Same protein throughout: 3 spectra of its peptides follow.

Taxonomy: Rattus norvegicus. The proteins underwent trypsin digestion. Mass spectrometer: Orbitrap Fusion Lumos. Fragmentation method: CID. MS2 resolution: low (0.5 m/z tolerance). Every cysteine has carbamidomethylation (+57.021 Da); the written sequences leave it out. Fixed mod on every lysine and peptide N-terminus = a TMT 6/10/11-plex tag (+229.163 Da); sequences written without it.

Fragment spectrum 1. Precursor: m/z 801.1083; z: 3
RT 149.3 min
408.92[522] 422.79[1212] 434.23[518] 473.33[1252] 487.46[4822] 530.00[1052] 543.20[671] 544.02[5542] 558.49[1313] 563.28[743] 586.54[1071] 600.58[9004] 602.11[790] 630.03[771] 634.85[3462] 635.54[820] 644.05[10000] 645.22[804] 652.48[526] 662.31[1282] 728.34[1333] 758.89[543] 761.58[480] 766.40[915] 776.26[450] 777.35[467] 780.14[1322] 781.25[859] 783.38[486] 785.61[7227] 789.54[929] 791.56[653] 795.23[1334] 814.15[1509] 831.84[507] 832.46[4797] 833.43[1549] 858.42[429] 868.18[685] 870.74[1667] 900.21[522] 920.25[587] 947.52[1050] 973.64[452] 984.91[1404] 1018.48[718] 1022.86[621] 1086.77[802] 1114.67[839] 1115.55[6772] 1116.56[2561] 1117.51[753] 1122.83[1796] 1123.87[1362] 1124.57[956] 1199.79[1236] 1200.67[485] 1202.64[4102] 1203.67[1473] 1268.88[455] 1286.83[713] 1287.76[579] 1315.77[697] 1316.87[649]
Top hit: KQEELLSPADGIVECVR (prob. 99%)
Annotated peaks: 644.05 = b7(2+), 600.58 = b6(2+), 785.61 = b10(2+), 1115.55 = y10, 544.02 = b5(2+), 487.46 = b4(2+), 832.46 = y7, 1202.64 = y11, 1116.56 = y10 isotope, 870.74 = b12(2+), 833.43 = y7 isotope, 814.15 = b11(2+), 1203.67 = y11 isotope, 984.91 = b14(2+), 795.23 = precursor-H2O(3+), 728.34 = b9(2+), 558.49 = y10(2+), 662.31 = y5, 1199.79 = b6, 422.79 = b3(2+), 947.52 = y8, 1086.77 = b5, 602.11 = y11(2+), 563.28 = y4, 1018.48 = y9, 1286.83 = b7, 1315.77 = y12, 1316.87 = y12 isotope, 920.25 = b13(2+), 1287.76 = b7 isotope, 434.23 = y3, 1200.67 = b6 isotope, 1268.88 = b7-H2O, 973.64 = b4

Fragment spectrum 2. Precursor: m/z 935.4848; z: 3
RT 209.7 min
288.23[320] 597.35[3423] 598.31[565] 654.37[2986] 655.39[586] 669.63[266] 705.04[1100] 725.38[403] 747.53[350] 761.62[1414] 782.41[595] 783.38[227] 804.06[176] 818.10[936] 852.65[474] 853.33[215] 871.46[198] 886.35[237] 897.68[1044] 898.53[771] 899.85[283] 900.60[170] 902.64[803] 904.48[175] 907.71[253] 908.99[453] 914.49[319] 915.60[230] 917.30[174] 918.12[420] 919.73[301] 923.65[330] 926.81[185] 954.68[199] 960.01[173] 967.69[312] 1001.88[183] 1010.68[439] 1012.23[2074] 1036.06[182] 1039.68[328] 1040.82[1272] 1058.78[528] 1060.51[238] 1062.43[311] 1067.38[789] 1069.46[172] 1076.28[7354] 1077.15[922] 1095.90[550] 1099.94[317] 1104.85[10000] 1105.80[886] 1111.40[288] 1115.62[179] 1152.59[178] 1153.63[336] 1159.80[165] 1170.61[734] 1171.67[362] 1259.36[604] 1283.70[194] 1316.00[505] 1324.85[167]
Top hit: NVGHTLEVEEALLCLDGAGPPDLR (prob. 99%)
Annotated peaks: 1104.85 = b19(2+), 1076.28 = b18(2+), 597.35 = y5, 654.37 = y6, 1012.23 = b16(2+), 761.62 = b12(2+), 1040.82 = b17(2+), 705.04 = b11(2+), 897.68 = b14(2+) or y9, 818.10 = b13(2+), 1170.61 = y11, 1259.36 = b22(2+), 782.41 = y8, 655.39 = y6 isotope, 598.31 = y5 isotope, 1010.68 = y10, 725.38 = y7, 1171.67 = y11 isotope, 288.23 = y2, 783.38 = y8 isotope, 1283.70 = y12

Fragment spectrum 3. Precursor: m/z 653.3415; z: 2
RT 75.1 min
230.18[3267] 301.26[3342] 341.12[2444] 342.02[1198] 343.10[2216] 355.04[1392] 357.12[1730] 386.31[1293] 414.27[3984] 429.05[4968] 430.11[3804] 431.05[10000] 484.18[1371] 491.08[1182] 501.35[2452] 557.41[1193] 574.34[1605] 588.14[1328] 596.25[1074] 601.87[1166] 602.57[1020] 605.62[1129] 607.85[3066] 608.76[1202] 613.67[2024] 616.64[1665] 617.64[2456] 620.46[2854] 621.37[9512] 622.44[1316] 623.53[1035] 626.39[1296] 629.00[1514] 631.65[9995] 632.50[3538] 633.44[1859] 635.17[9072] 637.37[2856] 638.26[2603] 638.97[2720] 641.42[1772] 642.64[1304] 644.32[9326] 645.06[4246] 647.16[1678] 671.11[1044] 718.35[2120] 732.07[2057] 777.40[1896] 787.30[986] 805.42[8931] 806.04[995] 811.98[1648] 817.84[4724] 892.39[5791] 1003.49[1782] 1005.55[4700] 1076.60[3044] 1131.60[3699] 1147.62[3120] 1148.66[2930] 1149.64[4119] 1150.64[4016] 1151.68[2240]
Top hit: ALCSGSPTQR (prob. 99%)
Annotated peaks: 644.32 = precursor-H2O(2+), 805.42 = b6, 892.39 = y8, 1005.55 = y9, 414.27 = b2, 1131.60 = b9, 301.26 = b1, 501.35 = y4, 718.35 = b5, 777.40 = a6, 1003.49 = b8, 574.34 = b3, 386.31 = a2

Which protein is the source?
Thymidine phosphorylase (Tymp, Q5FVR2).

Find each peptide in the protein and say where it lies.
NVGHTLEVEEALLCLDGAGPPDLR (273-296), ALCSGSPTQR (352-361), KQEELLSPADGIVECVR (370-386).

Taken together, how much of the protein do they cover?
Coverage 11% (51/476 residues).